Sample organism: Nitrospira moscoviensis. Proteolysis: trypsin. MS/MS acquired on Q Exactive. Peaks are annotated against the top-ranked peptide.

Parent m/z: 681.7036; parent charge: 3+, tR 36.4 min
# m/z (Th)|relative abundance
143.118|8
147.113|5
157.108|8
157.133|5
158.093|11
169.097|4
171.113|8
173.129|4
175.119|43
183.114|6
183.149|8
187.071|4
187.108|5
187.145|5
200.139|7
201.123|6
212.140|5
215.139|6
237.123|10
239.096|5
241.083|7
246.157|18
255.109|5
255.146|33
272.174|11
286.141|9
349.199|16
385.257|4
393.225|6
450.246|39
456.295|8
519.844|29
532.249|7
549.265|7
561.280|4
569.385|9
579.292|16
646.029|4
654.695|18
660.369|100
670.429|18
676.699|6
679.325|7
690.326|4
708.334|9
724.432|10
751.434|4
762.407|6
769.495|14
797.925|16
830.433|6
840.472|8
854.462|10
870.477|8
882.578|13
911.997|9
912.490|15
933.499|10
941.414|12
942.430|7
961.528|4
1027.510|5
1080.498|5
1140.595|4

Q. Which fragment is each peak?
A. 175.119 -> y1 +R; 272.174 -> y2 +P; 385.257 -> y3 +L; 456.295 -> y4 +A; 569.385 -> y5 +L; 670.429 -> y6 +T; 769.495 -> y7 +V; 882.578 -> y8 +L; 519.844 -> y9²⁺ +R; 724.432 -> y12²⁺ +FFD; 870.477 -> y14²⁺ +YE; 157.108 -> y1-H2O; 158.093 -> y1-NH3; 255.146 -> y2-NH3; 679.325 -> b5-CH4SO; 941.414 -> b7-CH4SO; 660.369 -> prec-CH4SO³⁺

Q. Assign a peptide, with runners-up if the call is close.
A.
* RM[Oxidation]YEFFDRLVTLALPR 99%

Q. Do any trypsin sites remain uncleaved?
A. The peptide has 2, after R1 and R8.

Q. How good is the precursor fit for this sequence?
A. We calculate m/z 681.6997, so the error is +5.8 ppm.

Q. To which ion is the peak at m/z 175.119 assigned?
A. The signal at m/z 175.119 is annotated y1: the last residue (R), charge 1+.